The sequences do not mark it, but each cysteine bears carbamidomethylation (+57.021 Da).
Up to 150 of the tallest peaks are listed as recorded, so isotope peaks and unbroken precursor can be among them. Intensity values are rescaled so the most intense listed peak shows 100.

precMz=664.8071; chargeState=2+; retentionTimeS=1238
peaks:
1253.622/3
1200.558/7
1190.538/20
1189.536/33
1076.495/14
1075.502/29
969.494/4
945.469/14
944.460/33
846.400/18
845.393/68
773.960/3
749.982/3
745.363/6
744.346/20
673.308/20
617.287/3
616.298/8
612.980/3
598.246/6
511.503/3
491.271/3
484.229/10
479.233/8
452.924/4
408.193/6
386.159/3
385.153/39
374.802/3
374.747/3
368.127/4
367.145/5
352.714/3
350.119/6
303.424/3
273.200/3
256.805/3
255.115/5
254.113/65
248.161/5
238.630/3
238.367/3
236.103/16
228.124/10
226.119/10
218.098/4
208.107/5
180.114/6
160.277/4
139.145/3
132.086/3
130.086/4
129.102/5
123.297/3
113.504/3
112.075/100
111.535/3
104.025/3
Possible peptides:
1. [Acetyl]-PNMVTAGHACTK - 0.99
PTMs: acetylation on the N-terminus; Chemical formula: C54H89N17O18S2; Error: -1.2 ppm; Cleavages seen: 10 of 11; Protein match: Fructose-bisphosphate aldolase B (ALDOB, P05062); Protein positions: 231-242; Organism: Homo sapiens; Neutral mass: 1327.600 Da
Ion assignments: a1 = 112.075 | y1-H2O = 129.102 | y1-NH3 = 130.086 | a2 = 226.119 | b2-H2O = 236.103 | y2 = 248.161 | b2 = 254.113 | b2 iso1 = 255.115 | b3-H2O = 367.145 | b3-NH3 = 368.127 | b3 = 385.153 | b3 iso1 = 386.159 | y3 = 408.193 | y4 = 479.233 | b4 = 484.229 | y5 = 616.298 | y6 = 673.308 | y7 = 744.346 | y8 = 845.393 | y8 iso1 = 846.400 | y9 = 944.460 | y9 iso1 = 945.469 | y10 = 1075.502 | y11 = 1189.536 | y11 iso1 = 1190.538

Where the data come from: Derived from Homo sapiens. The proteins were cleaved with trypsin. Tandem mass spectra were obtained by HCD.